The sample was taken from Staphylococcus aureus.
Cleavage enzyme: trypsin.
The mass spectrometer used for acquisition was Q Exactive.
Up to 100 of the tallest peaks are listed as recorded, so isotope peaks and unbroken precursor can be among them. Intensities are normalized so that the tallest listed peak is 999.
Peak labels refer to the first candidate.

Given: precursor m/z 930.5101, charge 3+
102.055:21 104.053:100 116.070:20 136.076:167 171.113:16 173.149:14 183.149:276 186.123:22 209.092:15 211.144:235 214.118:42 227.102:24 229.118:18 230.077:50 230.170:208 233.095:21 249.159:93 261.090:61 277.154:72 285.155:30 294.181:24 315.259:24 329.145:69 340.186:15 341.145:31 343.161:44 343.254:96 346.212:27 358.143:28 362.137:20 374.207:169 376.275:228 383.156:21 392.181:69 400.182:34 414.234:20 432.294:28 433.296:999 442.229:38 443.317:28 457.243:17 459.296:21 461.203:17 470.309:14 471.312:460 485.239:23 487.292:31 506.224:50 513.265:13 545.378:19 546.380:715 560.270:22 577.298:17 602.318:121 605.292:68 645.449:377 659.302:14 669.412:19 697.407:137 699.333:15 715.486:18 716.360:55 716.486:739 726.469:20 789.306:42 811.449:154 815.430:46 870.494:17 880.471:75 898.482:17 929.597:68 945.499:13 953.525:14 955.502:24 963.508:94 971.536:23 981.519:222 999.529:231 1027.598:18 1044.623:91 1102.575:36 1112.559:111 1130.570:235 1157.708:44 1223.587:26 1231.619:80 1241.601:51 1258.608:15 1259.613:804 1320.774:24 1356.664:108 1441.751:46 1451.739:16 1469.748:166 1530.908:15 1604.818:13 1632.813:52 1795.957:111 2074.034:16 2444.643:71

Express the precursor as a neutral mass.
It is 2788.508 Da, since (m/z − 1.00728) × 3 gives that value.

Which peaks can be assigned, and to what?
{"376.28": "y1", "433.30": "y2", "546.38": "y3", "645.45": "y4", "716.49": "y5", "1044.62": "y8", "1157.71": "y9", "1320.77": "y10", "1530.91": "y12", "343.25": "b1", "471.31": "b2", "697.41": "b4", "811.45": "b5", "898.48": "b6", "999.53": "b7", "1130.57": "b8", "1259.61": "b9", "1356.66": "b10", "1469.75": "b11", "1632.81": "b12", "2074.03": "b16", "1027.60": "y8-NH3", "1102.58": "y18-H2O(2+)", "880.47": "b6-H2O", "981.52": "b7-H2O", "1112.56": "b8-H2O", "1241.60": "b9-H2O", "1451.74": "b11-H2O", "315.26": "a1", "443.32": "a2", "669.41": "a4", "971.54": "a7", "1231.62": "a9", "1441.75": "a11", "1604.82": "a12", "171.11": "internal-VA", "183.15": "internal-PI-CO", "186.12": "internal-NV-CO", "209.09": "internal-PE-H2O", "211.14": "internal-PI", "214.12": "internal-NV", "227.10": "internal-PE", "229.12": "internal-LD", "230.08": "internal-DN", "233.10": "internal-TM", "249.16": "internal-IY-CO", "261.09": "internal-ME", "277.15": "internal-IY", "285.16": "internal-NVA", "329.15": "internal-DNV", "340.19": "internal-EPI", "341.15": "internal-PEN", "343.16": "internal-LDN", "358.14": "internal-MEP", "362.14": "internal-TME", "374.21": "internal-PIY", "392.18": "internal-YLD", "400.18": "internal-DNVA", "442.23": "internal-LDNV", "487.29": "internal-PIYL", "506.22": "internal-YLDN", "602.32": "internal-PIYLD", "716.36": "internal-PIYLDN", "102.06": "E immonium", "104.05": "M immonium", "136.08": "Y immonium", "230.17": "whole tag"}

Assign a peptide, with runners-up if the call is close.
[TMT6plex]-LQPENSTMEPIYLDNVAVIGK[TMT6plex] 0.99

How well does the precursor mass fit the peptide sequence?
Expected m/z 930.5102; deviation -0.1 ppm.

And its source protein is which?
LexA repressor (lexA, P65819), residues 179 to 199.

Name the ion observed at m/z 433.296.
At m/z 433.296: y2, corresponding to the last 2 residues (GK), charge 1+.

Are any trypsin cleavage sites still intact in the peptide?
None present.